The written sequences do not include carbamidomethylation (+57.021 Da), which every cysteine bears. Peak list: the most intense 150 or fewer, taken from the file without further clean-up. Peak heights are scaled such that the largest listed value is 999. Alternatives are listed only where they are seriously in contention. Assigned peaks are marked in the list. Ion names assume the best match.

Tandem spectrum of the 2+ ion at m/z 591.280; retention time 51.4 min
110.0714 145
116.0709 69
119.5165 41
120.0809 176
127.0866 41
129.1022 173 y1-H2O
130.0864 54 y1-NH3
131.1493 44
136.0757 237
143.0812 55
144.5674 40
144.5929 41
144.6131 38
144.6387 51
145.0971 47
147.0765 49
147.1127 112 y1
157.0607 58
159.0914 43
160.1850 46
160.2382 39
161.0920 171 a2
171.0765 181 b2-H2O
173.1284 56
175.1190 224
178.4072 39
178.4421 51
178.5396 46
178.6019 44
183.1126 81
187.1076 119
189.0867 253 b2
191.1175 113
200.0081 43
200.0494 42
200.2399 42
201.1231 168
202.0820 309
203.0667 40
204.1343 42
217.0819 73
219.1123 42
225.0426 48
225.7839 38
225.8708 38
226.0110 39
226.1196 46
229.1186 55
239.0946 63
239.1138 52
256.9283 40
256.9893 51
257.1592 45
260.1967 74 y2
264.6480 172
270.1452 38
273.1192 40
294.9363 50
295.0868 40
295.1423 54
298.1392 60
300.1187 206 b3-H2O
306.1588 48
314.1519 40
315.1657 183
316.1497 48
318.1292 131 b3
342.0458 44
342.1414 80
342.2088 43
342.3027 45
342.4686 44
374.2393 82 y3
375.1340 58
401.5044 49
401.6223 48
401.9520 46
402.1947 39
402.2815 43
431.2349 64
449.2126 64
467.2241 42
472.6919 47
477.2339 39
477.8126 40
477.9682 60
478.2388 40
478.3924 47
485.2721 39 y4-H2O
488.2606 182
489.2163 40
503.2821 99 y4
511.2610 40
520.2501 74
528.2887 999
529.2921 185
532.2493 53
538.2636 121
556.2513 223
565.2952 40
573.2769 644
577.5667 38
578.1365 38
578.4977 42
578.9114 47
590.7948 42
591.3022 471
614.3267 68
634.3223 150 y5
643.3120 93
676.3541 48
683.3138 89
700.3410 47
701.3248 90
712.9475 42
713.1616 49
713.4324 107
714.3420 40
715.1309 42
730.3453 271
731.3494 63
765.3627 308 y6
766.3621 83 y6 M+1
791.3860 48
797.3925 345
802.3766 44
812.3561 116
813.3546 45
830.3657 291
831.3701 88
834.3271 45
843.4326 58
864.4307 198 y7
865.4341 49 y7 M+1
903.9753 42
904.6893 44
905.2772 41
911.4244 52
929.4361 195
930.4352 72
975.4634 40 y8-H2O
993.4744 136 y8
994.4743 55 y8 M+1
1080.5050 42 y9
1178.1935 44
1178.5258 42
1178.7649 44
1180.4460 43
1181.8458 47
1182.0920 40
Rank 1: TSEVMMENLK
How sure: high, 99%
Other possibilities: none found
PTMs: none | Chemical formula: C48H84N12O18S2 | Theoretical neutral mass: 1180.5468 Da
Looks chimeric with: EVTHAYEVLSDPQQR (3+), giving 175.1190 (y1), 229.1186 (b2), 431.2349 (y3), 467.2241 (b4), 528.2887 (y4), 538.2636 (b5), 643.3120 (y5), 701.3248 (b6), 730.3453 (y6), 830.3657 (b7), 843.4326 (y7), 929.4361 (b8)

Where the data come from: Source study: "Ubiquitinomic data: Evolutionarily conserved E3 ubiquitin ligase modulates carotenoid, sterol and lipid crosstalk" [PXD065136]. The biological source of the sample is Phaffia rhodozyma. Recorded for this sample: strain: CBS 6938; genotype: wild type; material: cells; time: 12 h culture; extract: K-ε-GG ubiquitin remnant peptide enrichment. Cleaved with trypsin. MS/MS on Q Exactive HF-X, fragmentation by HCD.